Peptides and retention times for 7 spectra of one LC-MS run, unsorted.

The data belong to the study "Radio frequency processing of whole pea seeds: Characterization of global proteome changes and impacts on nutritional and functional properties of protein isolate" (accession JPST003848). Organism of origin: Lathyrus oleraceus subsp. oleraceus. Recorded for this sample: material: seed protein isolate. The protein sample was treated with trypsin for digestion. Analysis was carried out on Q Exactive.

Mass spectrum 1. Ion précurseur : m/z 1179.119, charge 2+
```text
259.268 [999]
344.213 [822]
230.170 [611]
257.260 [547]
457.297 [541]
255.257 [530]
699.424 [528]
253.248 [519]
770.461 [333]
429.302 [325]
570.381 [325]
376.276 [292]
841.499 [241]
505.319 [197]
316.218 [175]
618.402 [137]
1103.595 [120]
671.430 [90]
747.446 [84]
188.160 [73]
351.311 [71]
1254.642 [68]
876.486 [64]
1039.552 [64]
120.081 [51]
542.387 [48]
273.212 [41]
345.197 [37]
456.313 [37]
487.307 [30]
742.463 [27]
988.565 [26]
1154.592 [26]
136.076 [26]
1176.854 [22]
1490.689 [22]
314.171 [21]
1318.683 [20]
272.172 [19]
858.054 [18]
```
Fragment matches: imm(F) at 120.081, imm(Y) at 136.076, tag ion at 230.170, int. LEA at 314.171, a1 at 316.218, b1 at 344.213, y1 at 376.276, a2 at 429.302, b2 at 457.297, y2-H2O at 487.307, y2 at 505.319, a3 at 542.387, b3 at 570.381, y3 at 618.402, a4 at 671.430, b4 at 699.424, a5 at 742.463, y4 at 747.446, b5 at 770.461, b6 at 841.499, y5 at 876.486, b7 at 988.565, y6 at 1039.552, b10 at 1318.683
Interpretation: (tmt)-NILEAAFNTDYEEIEK(tmt), probability 99%
Retention time: 76.6 min

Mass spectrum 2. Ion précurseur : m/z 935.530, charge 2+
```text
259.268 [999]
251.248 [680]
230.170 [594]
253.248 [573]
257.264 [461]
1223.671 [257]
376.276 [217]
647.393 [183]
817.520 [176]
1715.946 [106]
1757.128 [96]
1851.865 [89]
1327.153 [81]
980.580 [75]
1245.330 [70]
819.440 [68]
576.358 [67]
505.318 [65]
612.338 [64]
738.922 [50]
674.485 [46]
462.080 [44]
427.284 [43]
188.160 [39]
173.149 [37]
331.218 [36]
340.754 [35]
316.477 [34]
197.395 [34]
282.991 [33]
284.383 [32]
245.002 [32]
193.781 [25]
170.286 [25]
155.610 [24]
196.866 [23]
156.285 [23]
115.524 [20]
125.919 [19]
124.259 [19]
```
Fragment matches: tag ion at 230.170, b1 at 331.218, y1 at 376.276, y2 at 505.318, y3 at 576.358, b7 2+ at 612.338, y4 at 647.393, b3 at 817.520, y6 at 819.440, b4 at 980.580, b7 at 1223.671
Interpretation: (tmt)-TK(tmt)EYAGDAAEK(tmt), probability 99%
Retention time: 31.1 min

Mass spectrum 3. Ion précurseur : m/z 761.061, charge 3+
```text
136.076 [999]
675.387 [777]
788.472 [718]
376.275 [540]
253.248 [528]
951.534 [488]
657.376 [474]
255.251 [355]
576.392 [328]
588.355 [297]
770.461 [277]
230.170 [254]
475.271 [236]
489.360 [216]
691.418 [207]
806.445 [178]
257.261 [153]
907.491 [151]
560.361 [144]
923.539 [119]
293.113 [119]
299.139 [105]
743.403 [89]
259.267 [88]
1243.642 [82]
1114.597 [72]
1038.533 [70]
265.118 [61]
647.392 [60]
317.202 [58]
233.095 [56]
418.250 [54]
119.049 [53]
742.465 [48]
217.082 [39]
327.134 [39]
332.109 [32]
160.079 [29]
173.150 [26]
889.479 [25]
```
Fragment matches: imm(Y) at 136.076, int. TD at 217.082, tag ion at 230.170, int. MT at 233.095, int. YE-CO at 265.118, int. YE at 293.113, int. YY-CO at 299.139, b1 at 317.202, int. YY at 327.134, int. TDD at 332.109, y1 at 376.275, b2 at 418.250, b3 at 475.271, y2 at 489.360, a4 at 560.361, y3 at 576.392, b4 at 588.355, a5 at 647.392, b5-H2O at 657.376, b5 at 675.387, y4 at 691.418, b6-H2O at 770.461, b6 at 788.472, y5 at 806.445, y6-H2O at 889.479, y6 at 907.491, a7 at 923.539, b7 at 951.534, y7 at 1038.533, b8 at 1114.597, b9 at 1243.642
Interpretation: (tmt)-STGISLYYEMTDDSLK(tmt), probability 99%
Retention time: 70.4 min

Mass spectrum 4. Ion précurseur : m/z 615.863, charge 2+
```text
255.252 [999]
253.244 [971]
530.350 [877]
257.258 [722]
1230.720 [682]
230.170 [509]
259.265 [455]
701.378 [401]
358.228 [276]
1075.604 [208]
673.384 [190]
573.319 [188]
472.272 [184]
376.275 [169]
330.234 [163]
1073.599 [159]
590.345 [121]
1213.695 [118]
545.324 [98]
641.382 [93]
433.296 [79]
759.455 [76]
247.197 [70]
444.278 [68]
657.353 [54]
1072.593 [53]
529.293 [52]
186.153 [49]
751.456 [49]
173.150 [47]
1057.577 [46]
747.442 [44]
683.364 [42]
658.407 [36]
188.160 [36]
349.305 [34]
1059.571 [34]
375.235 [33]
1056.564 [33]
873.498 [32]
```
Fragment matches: tag ion at 230.170, a1 at 330.234, b1 at 358.228, y1 at 376.275, y2 at 433.296, a2 at 444.278, b2 at 472.272, y3 at 530.350, a3 at 545.324, b3 at 573.319, y4-NH3 at 641.382, y4 at 658.407, a4 at 673.384, b4-H2O at 683.364, b4 at 701.378, y5 at 759.455, y6 at 873.498, prec at 1230.720
Interpretation: (tmt)-QNTQPGK(tmt), probability 99%
Retention time: 15.5 min

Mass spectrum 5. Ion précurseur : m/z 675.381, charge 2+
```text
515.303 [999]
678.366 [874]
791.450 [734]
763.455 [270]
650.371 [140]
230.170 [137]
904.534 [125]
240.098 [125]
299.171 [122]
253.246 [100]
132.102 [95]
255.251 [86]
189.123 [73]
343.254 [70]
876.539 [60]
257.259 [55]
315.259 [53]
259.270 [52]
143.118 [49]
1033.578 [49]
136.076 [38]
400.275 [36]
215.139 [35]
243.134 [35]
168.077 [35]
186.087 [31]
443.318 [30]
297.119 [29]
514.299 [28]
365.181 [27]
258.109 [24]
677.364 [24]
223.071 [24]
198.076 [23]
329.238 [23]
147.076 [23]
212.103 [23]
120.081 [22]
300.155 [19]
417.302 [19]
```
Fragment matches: y1 at 132.102, imm(Y) at 136.076, int. QG at 186.087, y2 at 189.123, int. IE-CO at 215.139, tag ion at 230.170, int. EQ-H2O at 240.098, int. IE at 243.134, int. EQ at 258.109, y3-H2O at 299.171, y3-NH3 at 300.155, a1 at 315.259, b1 at 343.254, b2 at 400.275, b3 at 515.303, a4 at 650.371, b4 at 678.366, a5 at 763.455, b5 at 791.450, a6 at 876.539, b6 at 904.534, b7 at 1033.578
Interpretation: (tmt)-LGDYLIEQGL, probability 99%
Retention time: 82.1 min

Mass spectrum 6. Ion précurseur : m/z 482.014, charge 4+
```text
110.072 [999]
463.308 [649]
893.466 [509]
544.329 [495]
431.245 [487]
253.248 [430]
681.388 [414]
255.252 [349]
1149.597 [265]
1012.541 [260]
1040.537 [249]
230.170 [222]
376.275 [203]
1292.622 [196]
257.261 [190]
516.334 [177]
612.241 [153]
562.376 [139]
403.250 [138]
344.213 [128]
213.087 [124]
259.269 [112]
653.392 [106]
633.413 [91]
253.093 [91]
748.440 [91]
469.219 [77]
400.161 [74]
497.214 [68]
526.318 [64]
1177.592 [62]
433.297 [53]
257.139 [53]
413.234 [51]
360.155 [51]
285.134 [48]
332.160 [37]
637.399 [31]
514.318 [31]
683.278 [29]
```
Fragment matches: imm(H) at 110.072, int. PD at 213.087, tag ion at 230.170, int. HD at 253.093, int. FH-CO at 257.139, int. FH at 285.134, b1 at 344.213, int. PDF at 360.155, y1 at 376.275, int. DFH at 400.161, a2 at 403.250, b2-H2O at 413.234, b2 at 431.245, y2 at 463.308, int. HPDF at 497.214, a3 at 516.334, b3-H2O at 526.318, b3 at 544.329, y3 at 562.376, int. PDFHD at 612.241, y4 at 633.413, a4 at 653.392, b4 at 681.388, int. PDFHDA at 683.278, y5 at 748.440, b6 at 893.466, a7 at 1012.541, b7 at 1040.537, a8 at 1149.597, b8 at 1177.592, b9 at 1292.622
Interpretation: (tmt)-NSIHPDFHDAVSK(tmt), probability 99%
Retention time: 38.1 min

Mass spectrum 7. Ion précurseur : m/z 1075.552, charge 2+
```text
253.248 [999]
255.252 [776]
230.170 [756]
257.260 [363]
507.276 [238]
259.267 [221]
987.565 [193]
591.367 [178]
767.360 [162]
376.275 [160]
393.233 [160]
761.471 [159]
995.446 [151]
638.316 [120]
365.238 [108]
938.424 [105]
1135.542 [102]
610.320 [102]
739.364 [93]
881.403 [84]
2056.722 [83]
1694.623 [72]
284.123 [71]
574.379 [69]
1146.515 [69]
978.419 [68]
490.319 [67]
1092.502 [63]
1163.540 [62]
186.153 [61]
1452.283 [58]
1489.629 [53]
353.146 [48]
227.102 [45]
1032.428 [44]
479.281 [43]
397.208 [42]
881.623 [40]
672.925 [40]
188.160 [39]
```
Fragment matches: tag ion at 230.170, int. PEG at 284.123, a1 at 365.238, y1 at 376.275, b1 at 393.233, int. PEGI at 397.208, a2 at 479.281, y2 at 490.319, b2 at 507.276, y3 at 591.367, a3 at 610.320, b3 at 638.316, a4 at 739.364, y5 at 761.471, b4 at 767.360, b5 at 881.403, b6 at 938.424, b7-NH3 at 978.419, y7 at 987.565, b7 at 995.446, b8 at 1092.502, a9 at 1135.542, b9-NH3 at 1146.515, b9 at 1163.540
Interpretation: (tmt)-YNMENGGPAPEGITNK(tmt), probability 99%
Retention time: 48.0 min